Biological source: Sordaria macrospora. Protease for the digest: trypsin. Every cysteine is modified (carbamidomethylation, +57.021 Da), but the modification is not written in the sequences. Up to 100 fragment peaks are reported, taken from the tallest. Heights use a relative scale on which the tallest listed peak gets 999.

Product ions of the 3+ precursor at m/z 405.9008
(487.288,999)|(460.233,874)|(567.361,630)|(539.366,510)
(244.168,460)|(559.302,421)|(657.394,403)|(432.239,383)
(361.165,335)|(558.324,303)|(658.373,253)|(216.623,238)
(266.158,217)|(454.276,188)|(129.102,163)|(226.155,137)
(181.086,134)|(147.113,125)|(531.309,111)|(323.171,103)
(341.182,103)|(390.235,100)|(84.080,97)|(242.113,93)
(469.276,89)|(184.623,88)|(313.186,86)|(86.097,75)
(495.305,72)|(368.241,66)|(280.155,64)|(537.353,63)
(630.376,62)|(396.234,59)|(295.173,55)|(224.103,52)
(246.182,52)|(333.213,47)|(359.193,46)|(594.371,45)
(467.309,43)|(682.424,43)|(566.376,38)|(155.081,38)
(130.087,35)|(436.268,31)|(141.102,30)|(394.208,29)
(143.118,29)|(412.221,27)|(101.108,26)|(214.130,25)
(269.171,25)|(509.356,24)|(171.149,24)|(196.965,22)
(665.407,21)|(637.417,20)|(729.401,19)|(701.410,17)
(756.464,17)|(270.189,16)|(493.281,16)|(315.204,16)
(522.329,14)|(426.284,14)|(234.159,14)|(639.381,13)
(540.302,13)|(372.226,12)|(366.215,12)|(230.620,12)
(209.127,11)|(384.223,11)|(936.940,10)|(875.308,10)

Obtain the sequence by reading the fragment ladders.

Converting the precursor at m/z 405.9008 (3+) to neutral mass gives 1214.681 Da.

y series, read from the C-terminus, starting from water plus a proton (19.018):
y1 147.113: +128.095 = K
y2 246.182: +99.069 = V
y3 333.213: +87.031 = S
y4 390.235: +57.022 = G
y5 487.288: +97.053 = P
y6 558.324: +71.036 = A
y7 657.394: +99.070 = V
y8 756.464: +99.070 = V
Between the last y ion and the whole peptide (MH+): 459.22 = a gap that this step does not resolve

b ions read from the N-terminal end; the starting point is a proton (1.007):
b2 214.130: +213.123 = tentatively G + R, or N + V, order unknown
b3 361.165: +147.035 = M(+15.99)
b4 460.233: +99.068 = V
b5 559.302: +99.069 = V
b6 658.373: +99.071 = V
b7 729.401: +71.028 = A

Combined: [213.123]M(ox)VVVAPGSVK. These steps give only the mass of each gap.

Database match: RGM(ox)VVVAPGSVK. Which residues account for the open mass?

The gap of 213.123 is RG, calculated 213.123.
The whole peptide comes to 1214.681 Da, against 1214.681 measured.

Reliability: very strong
Matched peaks: 84.080 [Imm-K-NH3], 101.108 [Imm-K], 129.102 [y1-H2O], 130.087 [y1-NH3], 147.113 [y1], 155.081 [internal-PG], 181.086 [b3(2+)], 214.130 [b2], 224.103 [internal-PGS-H2O], 230.620 [b4(2+)], 242.113 [internal-PGS], 246.182 [y2], 280.155 [b5(2+)], 315.204 [y3-H2O], 333.213 [y3], 341.182 [internal-PGSV], 361.165 [b3], 372.226 [y4-H2O], 390.235 [y4], 396.234 [b4-CH4SO], 432.239 [a4], 460.233 [b4], 469.276 [y5-H2O], 487.288 [y5], 495.305 [b5-CH4SO], 531.309 [a5], 558.324 [y6], 559.302 [b5], 594.371 [b6-CH4SO], 630.376 [a6], 639.381 [y7-H2O], 657.394 [y7], 658.373 [b6], 665.407 [b7-CH4SO], 701.410 [a7], 729.401 [b7], 756.464 [y8]